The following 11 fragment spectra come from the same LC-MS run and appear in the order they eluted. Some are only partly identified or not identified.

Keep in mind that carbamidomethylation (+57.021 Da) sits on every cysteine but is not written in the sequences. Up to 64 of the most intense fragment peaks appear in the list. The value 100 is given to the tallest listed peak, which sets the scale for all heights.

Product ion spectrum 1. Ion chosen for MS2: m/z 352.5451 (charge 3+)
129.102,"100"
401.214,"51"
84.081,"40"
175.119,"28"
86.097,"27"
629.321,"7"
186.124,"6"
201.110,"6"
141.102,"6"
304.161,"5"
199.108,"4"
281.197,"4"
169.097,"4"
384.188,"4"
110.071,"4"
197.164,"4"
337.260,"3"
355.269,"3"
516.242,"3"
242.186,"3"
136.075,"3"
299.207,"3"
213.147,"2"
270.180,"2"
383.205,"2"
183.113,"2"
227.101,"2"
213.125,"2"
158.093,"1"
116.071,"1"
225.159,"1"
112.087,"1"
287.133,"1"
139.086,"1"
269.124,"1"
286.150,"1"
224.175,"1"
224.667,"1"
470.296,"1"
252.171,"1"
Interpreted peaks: 175.12: y_1 +R; 304.16: y_2 +E; 401.21: y_3 +P; 201.11: y_3 2+; 516.24: y_4 +D; 629.32: y_5 +L; 186.12: b_2 +GK; 299.21: b_3 +L; 158.09: y_1-NH3; 286.15: y_2-H2O; 287.13: y_2-NH3; 383.21: y_3-H2O; 384.19: y_3-NH3; 169.10: b_2-NH3; 281.20: b_3-H2O; 141.10: b_3-H2O 2+; 199.11: int(PE-CO); 227.10: int(PE); 242.19: int(KL); 355.27: int(LKL); 470.30: int(LKLD); 84.08: K-NH3 immonium; 86.10: L/I immonium; 112.09: R-NH3 immonium
Matches:
1. GKLKLDPER 99%
Molecular formula: C46H82N14O14
Cleavages seen: 7 of 8
Neutral mass: 1054.613 Da
Stretches of unproven order: G1-K2

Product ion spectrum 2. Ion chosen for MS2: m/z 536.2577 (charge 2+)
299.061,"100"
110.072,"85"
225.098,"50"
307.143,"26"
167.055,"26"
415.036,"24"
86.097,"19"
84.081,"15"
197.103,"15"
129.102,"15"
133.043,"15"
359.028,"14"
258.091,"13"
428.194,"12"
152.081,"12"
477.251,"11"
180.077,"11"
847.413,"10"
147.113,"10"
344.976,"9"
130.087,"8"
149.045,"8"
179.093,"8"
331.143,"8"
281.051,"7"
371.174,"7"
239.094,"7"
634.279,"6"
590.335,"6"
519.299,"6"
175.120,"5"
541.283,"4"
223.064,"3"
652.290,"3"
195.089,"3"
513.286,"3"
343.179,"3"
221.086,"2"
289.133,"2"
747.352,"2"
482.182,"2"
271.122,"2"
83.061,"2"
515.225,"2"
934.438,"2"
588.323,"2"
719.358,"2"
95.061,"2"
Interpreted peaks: 147.11: y_1 +K; 307.14: y_2 +C; 477.25: y_4 +GI; 590.34: y_5 +I; 847.41: y_7 +PC; 934.44: y_8 +S; 225.10: b_2 +HS; 482.18: b_4 +PC; 652.29: b_6 +IG; 129.10: y_1-H2O; 130.09: y_1-NH3; 289.13: b_5-H2O 2+; 634.28: b_6-H2O; 747.35: b_7-H2O; 197.10: a_2; 258.09: int(PC); 331.14: int(CIG); 371.17: int(PCI); 428.19: int(PCIG); 541.28: int(PCIGI); 84.08: K-NH3 immonium; 86.10: L/I immonium; 110.07: H immonium; 133.04: C(cam) immonium
Matches:
1. HSPCIGICK 99%
Molecular formula: C44H74N14O13S2
Cleavages seen: 7 of 8
Neutral mass: 1070.501 Da
Stretches of unproven order: P3-C4

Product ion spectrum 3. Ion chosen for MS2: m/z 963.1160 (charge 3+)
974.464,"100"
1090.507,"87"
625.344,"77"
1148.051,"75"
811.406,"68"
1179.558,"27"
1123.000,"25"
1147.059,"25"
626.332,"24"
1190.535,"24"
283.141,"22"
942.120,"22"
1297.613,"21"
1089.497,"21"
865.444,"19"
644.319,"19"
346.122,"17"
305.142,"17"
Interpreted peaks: 625.34: y_6; 811.41: y_8 +GE; 974.46: y_9 +Y; 1089.50: y_10 +D; 1190.54: y_11 +T; 346.12: b_3 +TED; 644.32: b_6 +GKI; 1123.00: b_20-H2O 2+
Matches:
1. TEDGKIYQRPFGGM(ox)TTDYGEGPPAQR 90%
Molecular formula: C124H187N35O43S
Cleavages seen: 7 of 25
Neutral mass: 2886.326 Da
Stretches of unproven order: T1-D3, G4-I6, Y7-T15, G19-E20, G21-R26

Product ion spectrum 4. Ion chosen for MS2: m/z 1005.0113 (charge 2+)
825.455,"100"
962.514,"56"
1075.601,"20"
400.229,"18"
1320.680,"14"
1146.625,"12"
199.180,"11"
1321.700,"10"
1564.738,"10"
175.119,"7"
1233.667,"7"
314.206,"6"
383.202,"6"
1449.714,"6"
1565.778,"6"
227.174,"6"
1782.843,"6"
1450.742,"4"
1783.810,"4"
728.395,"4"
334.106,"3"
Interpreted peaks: 175.12: y_1 +R; 400.23: y_3 +PQ; 728.40: y_6 +SQL; 825.46: y_7 +P; 962.51: y_8 +H; 1075.60: y_9 +I; 1146.63: y_10 +A; 1233.67: y_11 +S; 1320.68: y_12 +S; 1782.84: y_16; 227.17: b_2 +IL; 314.21: b_3 +S; 383.20: y_3-NH3; 199.18: a_2; 334.11: int(SMD)
Matches:
1. ILSMDESSAIHPSQLPQR 99%
Molecular formula: C85H141N25O29S
Cleavages seen: 11 of 17
Neutral mass: 2008.008 Da
Stretches of unproven order: M4-E6, S13-L15, P16-Q17

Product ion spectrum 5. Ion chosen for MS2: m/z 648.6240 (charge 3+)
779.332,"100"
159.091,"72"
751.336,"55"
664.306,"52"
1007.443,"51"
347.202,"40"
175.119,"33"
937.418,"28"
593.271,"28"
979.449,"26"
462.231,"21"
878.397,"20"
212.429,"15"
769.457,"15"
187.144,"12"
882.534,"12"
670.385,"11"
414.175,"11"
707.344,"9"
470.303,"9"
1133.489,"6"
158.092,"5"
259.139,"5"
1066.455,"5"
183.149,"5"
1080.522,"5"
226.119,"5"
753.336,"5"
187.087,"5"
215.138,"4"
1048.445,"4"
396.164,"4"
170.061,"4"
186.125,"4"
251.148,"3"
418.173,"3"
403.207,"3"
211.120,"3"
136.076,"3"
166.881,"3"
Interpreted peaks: 175.12: y_1 +R; 347.20: y_3 +AT; 462.23: y_4 +D; 593.27: y_5 +M; 751.34: y_7 +SA; 937.42: y_8 +W; 1066.46: y_9 +E; 664.31: b_6; 779.33: b_7 +D; 878.40: b_8 +V; 1007.44: b_9 +E; 158.09: y_1-NH3; 259.14: y_2-NH3; 1048.45: y_9-H2O; 211.12: b_2-NH3; 979.45: a_9; 136.08: Y immonium; 159.09: W immonium
Matches:
1. ARGYTDDVEWSAMDATR 99%
Molecular formula: C81H122N24O30S
Cleavages seen: 9 of 16
Neutral mass: 1942.850 Da
Stretches of unproven order: A1-D6, S11-A12, A15-T16

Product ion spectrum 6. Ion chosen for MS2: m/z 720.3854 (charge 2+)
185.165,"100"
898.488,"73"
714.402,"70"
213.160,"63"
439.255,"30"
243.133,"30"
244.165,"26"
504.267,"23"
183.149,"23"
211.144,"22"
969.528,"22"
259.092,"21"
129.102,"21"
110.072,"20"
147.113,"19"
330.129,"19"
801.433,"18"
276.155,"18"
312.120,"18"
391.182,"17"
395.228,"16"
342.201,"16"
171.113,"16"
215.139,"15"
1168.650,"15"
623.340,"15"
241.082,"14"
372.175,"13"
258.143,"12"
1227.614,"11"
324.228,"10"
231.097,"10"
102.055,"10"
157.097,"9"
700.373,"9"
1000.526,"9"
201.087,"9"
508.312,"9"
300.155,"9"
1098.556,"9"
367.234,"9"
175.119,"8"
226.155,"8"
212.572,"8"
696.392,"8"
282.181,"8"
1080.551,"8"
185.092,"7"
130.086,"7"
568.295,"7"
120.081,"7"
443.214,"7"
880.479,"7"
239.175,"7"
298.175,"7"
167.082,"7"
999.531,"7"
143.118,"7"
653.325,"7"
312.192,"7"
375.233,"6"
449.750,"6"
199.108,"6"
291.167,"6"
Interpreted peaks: 147.11: y_1 +K; 276.16: y_2 +E; 391.18: y_3 +D; 504.27: y_4 +L; 714.40: y_6 +PL; 801.43: y_7 +S; 898.49: y_8 +P; 449.75: y_8 2+; 969.53: y_9 +A; 1098.56: y_10 +E; 1227.61: y_11 +E; 213.16: b_2 +VL; 342.20: b_3 +E; 129.10: y_1-H2O; 130.09: y_1-NH3; 258.14: y_2-H2O; 696.39: y_6-H2O; 880.48: y_8-H2O; 1080.55: y_10-H2O; 185.17: a_2; 157.10: int(PS-CO); 167.08: int(PS-H2O); 183.15: int(PL-CO); 185.09: int(PS); 201.09: int(EA); 211.14: int(PL); 215.14: int(LE-CO); 231.10: int(EE-CO); 241.08: int(EE-H2O); 243.13: int(LE); 259.09: int(EE); 298.18: int(SPL); 312.12: int(EEA-H2O); 324.23: int(PLL); 330.13: int(EEA); 372.18: int(LEE); 395.23: int(PSPL); 439.26: int(PLLD); 443.21: int(LEEA); 508.31: int(PSPLL); 568.30: int(PLLDE); 623.34: int(PSPLLD); 102.06: E immonium
Matches:
1. VLEEAPSPLLDEK 99%
Molecular formula: C64H106N14O23
Cleavages seen: 10 of 12
Neutral mass: 1438.756 Da
Stretches of unproven order: V1-L2, P8-L9

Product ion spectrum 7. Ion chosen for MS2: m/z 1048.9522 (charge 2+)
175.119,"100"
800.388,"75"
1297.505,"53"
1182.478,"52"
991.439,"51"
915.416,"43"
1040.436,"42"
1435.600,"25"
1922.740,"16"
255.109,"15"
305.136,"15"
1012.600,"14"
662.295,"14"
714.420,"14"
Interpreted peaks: 175.12: y_1 +R; 800.39: y_6; 915.42: y_7 +D; 1435.60: y_11; 991.44: y_15 2+; 662.30: b_5; 1182.48: b_9; 1297.51: b_10 +D; 255.11: b_2-NH3; 1040.44: precursor-NH3 2+
Matches:
1. DRNFENYQDDSLFYDR 90%
Molecular formula: C91H125N25O33
Cleavages seen: 5 of 15
Neutral mass: 2095.890 Da
Stretches of unproven order: R2-E5, N6-D9, S11-D15

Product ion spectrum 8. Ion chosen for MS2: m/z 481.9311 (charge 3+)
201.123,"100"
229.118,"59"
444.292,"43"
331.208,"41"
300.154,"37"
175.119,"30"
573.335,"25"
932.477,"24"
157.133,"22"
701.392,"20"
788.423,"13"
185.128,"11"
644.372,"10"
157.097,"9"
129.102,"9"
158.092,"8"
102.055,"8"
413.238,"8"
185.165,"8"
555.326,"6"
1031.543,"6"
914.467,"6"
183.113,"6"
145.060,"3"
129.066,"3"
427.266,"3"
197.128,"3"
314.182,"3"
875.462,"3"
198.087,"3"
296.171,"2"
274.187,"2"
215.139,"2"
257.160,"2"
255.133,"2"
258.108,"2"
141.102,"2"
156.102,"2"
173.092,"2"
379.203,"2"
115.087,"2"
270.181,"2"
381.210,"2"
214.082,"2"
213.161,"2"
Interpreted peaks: 175.12: y_1 +R; 274.19: y_2 +V; 331.21: y_3 +G; 444.29: y_4 +L; 573.34: y_5 +E; 644.37: y_6 +A; 701.39: y_7 +G; 788.42: y_8 +S; 875.46: y_9 +S; 932.48: y_10 +G; 1031.54: y_11 +V; 229.12: b_2 +DI; 300.15: b_3 +A; 413.24: b_4 +I; 158.09: y_1-NH3; 257.16: y_2-NH3; 314.18: y_3-NH3; 427.27: y_4-NH3; 555.33: y_5-H2O; 914.47: y_10-H2O; 201.12: a_2; 129.07: int(GA); 129.10: int(VG-CO); 145.06: int(GS); 157.10: int(VG); 157.13: int(IA-CO); 185.13: int(IA); 185.17: int(IV-CO); 213.16: int(IV); 258.11: int(GAE); 270.18: int(IVG); 102.06: E immonium
Matches:
1. DIAIVGSSGAELGVR 50%
2. DLAIVGSSGAELGVR 50%
The sequence fits with Ile and with Leu.
Neutral mass: 1442.771 Da

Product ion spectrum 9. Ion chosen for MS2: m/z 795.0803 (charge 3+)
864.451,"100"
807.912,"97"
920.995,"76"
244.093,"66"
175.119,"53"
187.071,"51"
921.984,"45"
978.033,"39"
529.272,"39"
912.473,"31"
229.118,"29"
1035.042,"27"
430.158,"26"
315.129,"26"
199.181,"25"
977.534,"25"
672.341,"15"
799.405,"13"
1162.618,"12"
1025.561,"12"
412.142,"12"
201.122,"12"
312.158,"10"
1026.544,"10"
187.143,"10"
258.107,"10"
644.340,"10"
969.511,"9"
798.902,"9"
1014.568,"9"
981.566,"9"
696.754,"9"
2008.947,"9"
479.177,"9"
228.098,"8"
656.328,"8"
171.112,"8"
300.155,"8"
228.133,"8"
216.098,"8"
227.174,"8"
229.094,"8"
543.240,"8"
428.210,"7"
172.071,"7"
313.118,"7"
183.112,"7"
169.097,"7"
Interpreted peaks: 175.12: y_1 +R; 529.27: y_5; 807.91: y_14 2+; 864.45: y_15 2+ +L; 921.00: y_16 2+ +L; 977.53: y_17 2+ +I; 1035.04: y_18 2+ +D; 187.07: b_2 +DA; 244.09: b_3 +G; 315.13: b_4 +A; 430.16: b_5 +D; 543.24: b_6 +I; 656.33: b_7 +L; 912.47: y_8-NH3; 1025.56: y_9-NH3; 1162.62: y_10-NH3; 798.90: y_14-H2O 2+; 799.41: y_14-NH3 2+; 1026.54: y_18-NH3 2+; 412.14: b_5-H2O; 216.10: a_3; 171.11: int(LG); 172.07: int(GN); 199.18: int(IL-CO); 201.12: int(DI-CO); 227.17: int(IL); 229.12: int(DI); 258.11: int(GAE); 300.16: int(ADI); 978.03: y_17 2+ 13C
Matches:
1. DAGADILLGNTYHLMLRPGAER 45%
2. DAGADIILGNTYHLMLRPGAER 45%
The sequence fits with Ile and with Leu.
Neutral mass: 2382.219 Da

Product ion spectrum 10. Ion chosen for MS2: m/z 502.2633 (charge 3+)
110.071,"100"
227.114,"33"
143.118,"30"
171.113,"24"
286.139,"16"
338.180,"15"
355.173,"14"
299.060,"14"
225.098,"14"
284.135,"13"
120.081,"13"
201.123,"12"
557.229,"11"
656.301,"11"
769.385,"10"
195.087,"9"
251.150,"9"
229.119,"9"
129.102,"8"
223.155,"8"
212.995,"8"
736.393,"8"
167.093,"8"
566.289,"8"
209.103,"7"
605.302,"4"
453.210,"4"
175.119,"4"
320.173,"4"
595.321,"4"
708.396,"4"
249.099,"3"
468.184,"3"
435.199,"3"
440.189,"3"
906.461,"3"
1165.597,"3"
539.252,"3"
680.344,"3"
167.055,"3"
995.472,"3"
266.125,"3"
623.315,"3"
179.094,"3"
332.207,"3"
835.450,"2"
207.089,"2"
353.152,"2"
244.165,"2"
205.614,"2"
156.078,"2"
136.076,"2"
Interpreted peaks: 227.11: y_2 +HA; 284.14: y_3 +G; 355.17: y_4 +A; 557.23: y_6 +SD; 656.30: y_7 +V; 769.39: y_8 +L; 171.11: b_2 +IG; 736.39: b_7; 209.10: y_2-H2O; 266.13: y_3-H2O; 143.12: a_2; 167.09: int(GH-CO); 195.09: int(GH); 201.12: int(LS); 207.09: int(SH-H2O); 223.16: int(HL-CO); 225.10: int(SH); 229.12: int(ID); 251.15: int(HL); 286.14: int(GID); 320.17: int(LSH-H2O); 338.18: int(LSH); 453.21: int(DLSH); 110.07: H immonium
Matches:
1. IGIDLSHLVSDAGHA 99%
Molecular formula: C65H105N19O22
Cleavages seen: 7 of 14
Neutral mass: 1503.768 Da
Stretches of unproven order: I1-G2, I3-H7, S10-D11, H14-A15

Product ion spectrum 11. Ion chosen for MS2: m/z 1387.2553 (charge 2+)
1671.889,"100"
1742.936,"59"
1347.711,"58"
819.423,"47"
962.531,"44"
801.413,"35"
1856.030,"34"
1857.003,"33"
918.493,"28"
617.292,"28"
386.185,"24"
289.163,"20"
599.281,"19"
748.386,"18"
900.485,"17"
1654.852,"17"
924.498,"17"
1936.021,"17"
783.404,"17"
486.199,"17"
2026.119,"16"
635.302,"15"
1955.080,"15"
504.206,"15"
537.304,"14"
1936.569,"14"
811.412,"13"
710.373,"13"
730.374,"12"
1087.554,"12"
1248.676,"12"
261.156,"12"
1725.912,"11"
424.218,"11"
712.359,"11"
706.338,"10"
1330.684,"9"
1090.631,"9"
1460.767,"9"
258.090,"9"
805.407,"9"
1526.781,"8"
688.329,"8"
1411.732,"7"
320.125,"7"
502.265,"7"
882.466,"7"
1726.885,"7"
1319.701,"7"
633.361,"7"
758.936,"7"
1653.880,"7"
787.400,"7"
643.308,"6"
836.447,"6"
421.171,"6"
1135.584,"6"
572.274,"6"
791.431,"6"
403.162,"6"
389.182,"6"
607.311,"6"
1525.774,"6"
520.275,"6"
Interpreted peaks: 261.16: y_2 +NK; 424.22: y_3 +Y; 537.30: y_4 +L; 962.53: y_8; 1090.63: y_9 +K; 1347.71: y_11 +PC; 1671.89: y_14 +PNL; 836.45: y_14 2+; 1742.94: y_15 +A; 1955.08: y_17 +VI; 2026.12: y_18 +A; 320.13: b_3 +DGF; 421.17: b_4 +T; 635.30: b_6 +TL; 748.39: b_7 +L; 819.42: b_8 +A; 918.49: b_9 +V; 520.28: y_4-NH3; 633.36: y_5-NH3; 1330.68: y_11-NH3; 1653.88: y_14-H2O; 1654.85: y_14-NH3; 1725.91: y_15-NH3; 403.16: b_4-H2O; 504.21: b_5-H2O; 617.29: b_6-H2O; 730.37: b_7-H2O; 801.41: b_8-H2O; 900.49: b_9-H2O; 1248.68: b_23-NH3 2+; 607.31: a_6; 791.43: a_8; 258.09: int(PC); 386.19: int(PCK)
Matches:
1. DGFTTLLAVIAPNLPCKPNTILYNK 99%
Molecular formula: C127H205N31O36S
Cleavages seen: 14 of 24
Neutral mass: 2772.496 Da
Stretches of unproven order: D1-F3, T5-L6, P12-L14, P15-C16, P18-I21, N24-K25

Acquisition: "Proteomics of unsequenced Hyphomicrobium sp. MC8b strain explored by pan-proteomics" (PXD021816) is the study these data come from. The sample material stems from Hyphomicrobium sp. MC8b. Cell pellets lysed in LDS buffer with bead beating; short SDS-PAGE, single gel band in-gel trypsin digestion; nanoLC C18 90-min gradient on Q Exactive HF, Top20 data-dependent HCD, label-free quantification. Proteolytic enzyme: trypsin. Mass spectrometer: Q Exactive HF.